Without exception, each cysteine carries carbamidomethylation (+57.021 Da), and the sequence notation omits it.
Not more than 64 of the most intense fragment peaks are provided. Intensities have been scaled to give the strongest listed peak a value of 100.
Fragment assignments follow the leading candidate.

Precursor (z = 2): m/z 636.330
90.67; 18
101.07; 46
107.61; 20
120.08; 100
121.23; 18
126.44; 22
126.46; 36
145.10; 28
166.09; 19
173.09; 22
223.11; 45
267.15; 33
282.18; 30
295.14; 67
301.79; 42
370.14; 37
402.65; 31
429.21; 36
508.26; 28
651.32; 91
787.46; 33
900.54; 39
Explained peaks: Imm-F 120.08; y1 166.09; y2 223.11; a2 267.15; internal IPA 282.18; b2 295.14; y3 370.14; internal PAIM[Oxidation] 429.21; b4 508.26; y6 651.32
Proposed peptide: FFVNIPAIM[Oxidation]GF
Probability correct: 99%
Close rivals: none found
Mods: oxidation on M9
Monoisotopic mass: 1270.6420 Da
Intensity explained: 58%
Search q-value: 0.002
Protein: Phosphatidylinositol transfer protein SFH5 (SMACR_03640, A0A8S8ZAY3)
Protein's organism: Sordaria macrospora
Observed mass: 1270.645 Da
Order taken from the database: V3-N4, P6-I8

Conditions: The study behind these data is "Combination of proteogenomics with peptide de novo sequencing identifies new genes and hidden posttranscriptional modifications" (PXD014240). The sample was sourced from Sordaria macrospora. Sample conditions: strain: R19027 (wild type); genotype: wild type; genome: PRJNA391581; material: mycelium; time: 7 days; medium: BMM liquid medium; method: trypsin digestion, pH 8. Protease: trypsin.